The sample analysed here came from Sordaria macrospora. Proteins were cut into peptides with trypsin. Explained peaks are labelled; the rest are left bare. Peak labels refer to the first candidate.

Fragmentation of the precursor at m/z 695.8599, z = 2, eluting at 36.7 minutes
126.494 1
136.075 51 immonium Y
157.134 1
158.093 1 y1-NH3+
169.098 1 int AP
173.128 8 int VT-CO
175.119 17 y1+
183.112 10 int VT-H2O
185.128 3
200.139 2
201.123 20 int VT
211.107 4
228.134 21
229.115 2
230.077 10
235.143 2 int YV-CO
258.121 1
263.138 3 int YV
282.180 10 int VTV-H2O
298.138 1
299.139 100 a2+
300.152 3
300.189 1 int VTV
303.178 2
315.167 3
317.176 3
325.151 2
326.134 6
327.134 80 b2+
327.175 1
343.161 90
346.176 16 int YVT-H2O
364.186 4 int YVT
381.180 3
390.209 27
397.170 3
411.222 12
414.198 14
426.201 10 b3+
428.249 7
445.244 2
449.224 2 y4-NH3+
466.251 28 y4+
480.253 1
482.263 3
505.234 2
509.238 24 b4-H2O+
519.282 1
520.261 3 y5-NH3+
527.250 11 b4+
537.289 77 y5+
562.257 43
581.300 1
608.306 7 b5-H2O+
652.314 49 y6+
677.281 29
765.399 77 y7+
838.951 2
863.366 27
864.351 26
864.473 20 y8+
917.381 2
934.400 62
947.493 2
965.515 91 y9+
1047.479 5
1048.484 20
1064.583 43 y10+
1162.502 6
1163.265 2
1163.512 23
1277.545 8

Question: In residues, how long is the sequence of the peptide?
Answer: Residue count: 12.

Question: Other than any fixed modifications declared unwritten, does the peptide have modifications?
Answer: No, none to report.

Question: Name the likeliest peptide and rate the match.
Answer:
* YYVTVIDAPGHR (0.99)
Further peaks fit a co-eluting peptide: INDIAWDGDSQR (2+, m/z 695.32): b2+ 228.13, y2+ 303.18, b3+ 343.16, y3+ 390.21, y4+ 505.23, y5+ 562.26, y6+ 677.28, y7+ 863.37, y8+ 934.40, y9+ 1047.48